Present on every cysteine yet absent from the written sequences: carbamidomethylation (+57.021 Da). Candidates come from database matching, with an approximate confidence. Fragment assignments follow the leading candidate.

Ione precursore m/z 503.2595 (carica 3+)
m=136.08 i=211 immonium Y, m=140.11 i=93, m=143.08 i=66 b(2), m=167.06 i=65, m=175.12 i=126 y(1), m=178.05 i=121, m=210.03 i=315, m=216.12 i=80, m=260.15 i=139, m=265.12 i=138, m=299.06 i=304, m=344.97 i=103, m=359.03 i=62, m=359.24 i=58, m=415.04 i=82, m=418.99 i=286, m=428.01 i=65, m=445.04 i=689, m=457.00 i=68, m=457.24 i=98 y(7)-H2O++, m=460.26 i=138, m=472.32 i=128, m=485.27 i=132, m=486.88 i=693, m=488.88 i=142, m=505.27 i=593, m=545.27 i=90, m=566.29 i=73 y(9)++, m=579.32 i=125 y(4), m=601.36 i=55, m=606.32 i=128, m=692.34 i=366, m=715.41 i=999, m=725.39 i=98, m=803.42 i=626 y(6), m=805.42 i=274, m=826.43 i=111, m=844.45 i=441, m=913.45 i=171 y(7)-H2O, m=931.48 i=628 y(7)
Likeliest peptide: AAAYSLQSHQYIR (99%)
Modified residues: none
Theoretical neutral mass: 1506.7579 Da
Error: -0.8 ppm
Matched intensity: 23%
Bond coverage: 6 of 12
Protein: Band 7 domain-containing protein (CHLRE_02g095080v5, A0A2K3E1N9)
Location: 206-218
Order taken from the database: A3-Y4, S5-L6, S8-H9, Q10-I12

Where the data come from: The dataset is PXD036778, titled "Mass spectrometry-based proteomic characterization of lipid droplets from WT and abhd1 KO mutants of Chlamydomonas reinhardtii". Species of origin: Chlamydomonas reinhardtii. Protein digestion was performed with trypsin. Instrument: Q Exactive HF.